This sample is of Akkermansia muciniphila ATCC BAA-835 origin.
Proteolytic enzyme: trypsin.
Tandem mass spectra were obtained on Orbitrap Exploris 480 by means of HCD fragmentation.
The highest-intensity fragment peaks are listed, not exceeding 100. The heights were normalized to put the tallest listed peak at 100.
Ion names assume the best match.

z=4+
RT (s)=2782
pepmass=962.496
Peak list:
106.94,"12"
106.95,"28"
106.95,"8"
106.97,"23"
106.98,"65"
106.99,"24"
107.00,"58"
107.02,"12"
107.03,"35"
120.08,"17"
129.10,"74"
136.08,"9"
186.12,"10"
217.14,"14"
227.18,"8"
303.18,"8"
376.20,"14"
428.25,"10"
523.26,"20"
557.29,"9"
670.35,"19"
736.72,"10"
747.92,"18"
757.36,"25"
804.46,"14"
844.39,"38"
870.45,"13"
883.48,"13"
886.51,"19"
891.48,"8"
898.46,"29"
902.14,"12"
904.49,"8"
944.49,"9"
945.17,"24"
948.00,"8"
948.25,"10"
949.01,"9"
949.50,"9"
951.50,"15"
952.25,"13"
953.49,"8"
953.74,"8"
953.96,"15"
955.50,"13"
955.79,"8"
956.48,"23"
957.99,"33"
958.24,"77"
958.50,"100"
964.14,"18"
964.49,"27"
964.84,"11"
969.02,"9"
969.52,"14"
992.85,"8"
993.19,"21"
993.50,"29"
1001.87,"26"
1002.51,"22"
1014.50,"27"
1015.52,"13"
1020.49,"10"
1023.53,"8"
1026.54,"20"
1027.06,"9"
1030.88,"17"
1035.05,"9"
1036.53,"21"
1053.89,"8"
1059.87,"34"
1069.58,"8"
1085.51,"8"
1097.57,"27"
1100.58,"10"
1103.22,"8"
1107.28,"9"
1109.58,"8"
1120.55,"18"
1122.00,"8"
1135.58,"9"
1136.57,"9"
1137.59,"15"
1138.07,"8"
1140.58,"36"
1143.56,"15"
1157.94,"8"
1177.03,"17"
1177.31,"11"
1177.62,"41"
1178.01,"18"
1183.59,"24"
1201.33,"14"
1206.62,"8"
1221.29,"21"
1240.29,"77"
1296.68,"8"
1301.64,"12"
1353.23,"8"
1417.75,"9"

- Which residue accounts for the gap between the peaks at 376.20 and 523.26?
  With a residue mass of 147.07, phenylalanine (F) matches the gap of 147.06.

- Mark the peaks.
  p-NH3++++ M+1 958.50
p-NH3++++ 958.24
y35+++ 1240.29
y8 844.39
y32+++ 1140.58
b30+++ 1059.87
p-H2O++++ 957.99
y18++ 898.46
y31+++ 1097.57
y10 1014.50
b28+++ 1001.87
y7 757.36
b26+++ 945.17
y33+++ 1183.59
y34+++ 1221.29
y28+++ 993.19
b18++ 1026.54
y5 523.26
b13++ 747.92
y22++ 1120.55
immonium F 120.08
b29+++ 1030.88
y11 1143.56
y4 376.20
b14++ 804.46
b17++ M+1 969.52
y27+++ 955.50
b8 870.45
b25+++ 902.14
b2 186.12
b19+++ 736.72
y20++ 1020.49
b4 428.25
b5 557.29
b17++ 969.02
b32+++ 1157.94
b16++ 904.49

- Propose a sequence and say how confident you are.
  * KGLEEIAELQRQVIAEEDRPSAGALEGLSSFFGSGR [99%]

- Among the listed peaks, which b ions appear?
  b2, b4, b5, b8, b13, b14, b16, b17, b18, b19, b25, b26, b28, b29, b30 and b32.